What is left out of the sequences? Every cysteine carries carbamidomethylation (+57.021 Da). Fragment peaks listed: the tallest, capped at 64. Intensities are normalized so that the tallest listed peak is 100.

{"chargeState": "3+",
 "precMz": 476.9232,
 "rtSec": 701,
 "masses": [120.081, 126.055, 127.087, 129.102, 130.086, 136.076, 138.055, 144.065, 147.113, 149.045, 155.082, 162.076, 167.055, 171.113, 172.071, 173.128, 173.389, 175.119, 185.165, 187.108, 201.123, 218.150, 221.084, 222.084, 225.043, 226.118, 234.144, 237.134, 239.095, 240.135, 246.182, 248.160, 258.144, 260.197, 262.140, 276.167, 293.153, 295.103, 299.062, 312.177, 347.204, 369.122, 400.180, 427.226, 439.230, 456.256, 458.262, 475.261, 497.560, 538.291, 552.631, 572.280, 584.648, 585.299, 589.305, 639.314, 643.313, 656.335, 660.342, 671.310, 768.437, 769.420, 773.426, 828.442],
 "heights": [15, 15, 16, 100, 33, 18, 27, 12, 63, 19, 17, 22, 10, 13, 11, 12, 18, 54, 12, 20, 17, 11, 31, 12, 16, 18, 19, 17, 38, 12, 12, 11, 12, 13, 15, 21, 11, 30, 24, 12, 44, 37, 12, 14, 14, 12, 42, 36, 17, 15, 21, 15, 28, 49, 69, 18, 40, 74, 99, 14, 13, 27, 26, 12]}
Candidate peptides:
1. KQAQEAIANQATR, secure, 99%
Modifications: none
Formula: C58H101N21O21
Theoretical neutral mass: 1427.7481 Da
Precursor mass error: -0.2 ppm
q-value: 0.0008
Observed mass: 1427.748 Da
Order not shown by the fragments: K1-Q4
Fragment matches: {"b2-H2O^2": 120.081, "y1": 175.119, "b2-NH3": 240.135, "y2": 276.167, "b5^2": 293.153, "y3": 347.204, "internal AQEA": 400.180, "b4-NH3": 439.230, "b4": 456.256, "y4": 475.261, "y5-NH3": 572.280, "b5": 585.299, "y5": 589.305, "b6-NH3": 639.314, "y6-NH3": 643.313, "b6": 656.335, "y6": 660.342, "b7": 769.420, "y7": 773.426}

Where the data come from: Conditions of this sample: organism: human gut microbiota; material: fecal microbes (stool). The peptides result from digestion with trypsin. These are HCD spectra acquired on Orbitrap Fusion.